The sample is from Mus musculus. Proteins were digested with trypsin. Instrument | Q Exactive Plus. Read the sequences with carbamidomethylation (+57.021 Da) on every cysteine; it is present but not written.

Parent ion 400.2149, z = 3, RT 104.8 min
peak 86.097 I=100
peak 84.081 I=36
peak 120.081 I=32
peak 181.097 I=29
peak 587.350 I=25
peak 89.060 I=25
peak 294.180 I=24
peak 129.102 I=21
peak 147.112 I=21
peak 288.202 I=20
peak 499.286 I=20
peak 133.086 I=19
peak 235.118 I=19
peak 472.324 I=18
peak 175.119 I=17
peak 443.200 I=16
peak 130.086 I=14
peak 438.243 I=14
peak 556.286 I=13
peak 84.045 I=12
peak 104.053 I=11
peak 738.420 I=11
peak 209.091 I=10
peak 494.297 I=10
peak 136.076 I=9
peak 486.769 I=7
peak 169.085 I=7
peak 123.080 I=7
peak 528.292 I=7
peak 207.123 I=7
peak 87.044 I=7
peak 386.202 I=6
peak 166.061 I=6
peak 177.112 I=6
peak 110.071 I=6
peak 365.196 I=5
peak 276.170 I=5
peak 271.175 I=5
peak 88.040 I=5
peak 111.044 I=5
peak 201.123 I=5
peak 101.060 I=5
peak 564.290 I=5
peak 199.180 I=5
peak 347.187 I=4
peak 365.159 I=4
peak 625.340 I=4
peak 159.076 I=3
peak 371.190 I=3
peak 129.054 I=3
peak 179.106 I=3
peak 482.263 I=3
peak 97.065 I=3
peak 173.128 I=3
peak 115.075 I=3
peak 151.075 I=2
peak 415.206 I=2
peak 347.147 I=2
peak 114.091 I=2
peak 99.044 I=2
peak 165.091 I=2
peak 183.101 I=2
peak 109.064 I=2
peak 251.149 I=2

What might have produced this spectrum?
EPPHLMSIFK
Confidence: secure
Other contenders: nothing close

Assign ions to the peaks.
- 86.097: L/I immonium
- 84.081: K-NH3 immonium
- 120.081: F immonium
- 294.180: y2
- 129.102: y1-H2O
- 147.112: y1
- 235.118: int PH
- 443.200: b4-H2O
- 130.086: y1-NH3
- 438.243: y7++
- 556.286: b5-H2O
- 84.045: E-H2O immonium
- 104.053: M immonium
- 738.420: y6
- 209.091: b2-H2O
- 494.297: y4
- 486.769: y8++
- 207.123: int PH-CO
- 110.071: H immonium
- 276.170: y2-H2O
- 201.123: int SI
- 625.340: y5
- 173.128: int SI-CO
- 251.149: int HL